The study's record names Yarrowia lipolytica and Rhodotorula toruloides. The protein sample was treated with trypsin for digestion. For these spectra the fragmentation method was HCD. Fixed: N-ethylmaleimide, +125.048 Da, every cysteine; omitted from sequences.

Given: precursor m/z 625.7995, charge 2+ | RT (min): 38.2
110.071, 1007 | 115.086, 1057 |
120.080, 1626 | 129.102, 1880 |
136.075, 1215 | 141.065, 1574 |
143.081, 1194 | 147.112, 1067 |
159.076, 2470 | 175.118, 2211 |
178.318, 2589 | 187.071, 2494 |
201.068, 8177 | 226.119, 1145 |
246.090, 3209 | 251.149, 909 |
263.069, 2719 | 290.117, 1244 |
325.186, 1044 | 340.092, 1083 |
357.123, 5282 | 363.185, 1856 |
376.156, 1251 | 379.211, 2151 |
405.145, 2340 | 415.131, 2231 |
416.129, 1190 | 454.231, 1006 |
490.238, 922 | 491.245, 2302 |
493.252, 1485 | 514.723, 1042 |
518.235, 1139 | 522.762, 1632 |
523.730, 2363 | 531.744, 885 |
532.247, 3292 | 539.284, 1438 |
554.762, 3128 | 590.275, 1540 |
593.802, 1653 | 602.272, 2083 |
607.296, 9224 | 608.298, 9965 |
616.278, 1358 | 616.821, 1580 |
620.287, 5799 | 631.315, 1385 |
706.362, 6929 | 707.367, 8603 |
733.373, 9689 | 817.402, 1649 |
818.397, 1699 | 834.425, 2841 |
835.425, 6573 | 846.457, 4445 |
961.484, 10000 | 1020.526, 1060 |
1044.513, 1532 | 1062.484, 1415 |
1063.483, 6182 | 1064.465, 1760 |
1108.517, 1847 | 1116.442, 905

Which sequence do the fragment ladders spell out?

Precursor neutral mass is 1249.584 Da (m/z 625.7995, charge state 2+).

We read the y series from the C-terminus, starting from water plus a proton (19.018):
y1 147.112: +128.094 = K
y3 363.185: +216.073 = a gap (could be D + T, or E + S, in either order)
y4 491.245: +128.060 = Q
y5 620.287: +129.042 = E
y6 733.373: +113.086 = L/I
y7 846.457: +113.084 = L/I
y8 961.484: +115.027 = D
y9 1108.517: +147.033 = M(+15.99)
End of the y ladder to MH+: 142.07 = maybe A + A

Series: b; read from: N-terminus; start: a proton (1.007):
b2 143.081: +142.074 = maybe A + A
b3 290.117: +147.036 = M(+15.99)
b4 405.145: +115.028 = D
b5 518.235: +113.090 = L/I
b6 631.315: +113.080 = L/I

These steps get as far as [142.074 Da]M[Oxidation]DLLEQ[216.073 Da]K, leaving the gaps open. L = Leu or Ile.

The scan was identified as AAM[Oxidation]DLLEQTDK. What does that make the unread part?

Gap 142.074 -> AA (142.074)
Gap 216.073 -> TD (216.075)
The whole peptide comes to 1249.586 Da, against 1249.584 measured.

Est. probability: 0.99
Labelled peaks:
115.086,a2
129.102,y1-H2O
143.081,b2
147.112,y1
226.119,b3-CH4SO
290.117,b3
363.185,y3
376.156,internal M[Oxidation]DL
405.145,b4
454.231,b5-CH4SO
491.245,y4
518.235,b5
522.762,y9-CH4SO^2
554.762,y9^2
590.275,y10^2
593.802,parent-CH4SO^2
602.272,y5-H2O
620.287,y5
631.315,b6
733.373,y6
846.457,y7
961.484,y8
1044.513,y9-CH4SO
1108.517,y9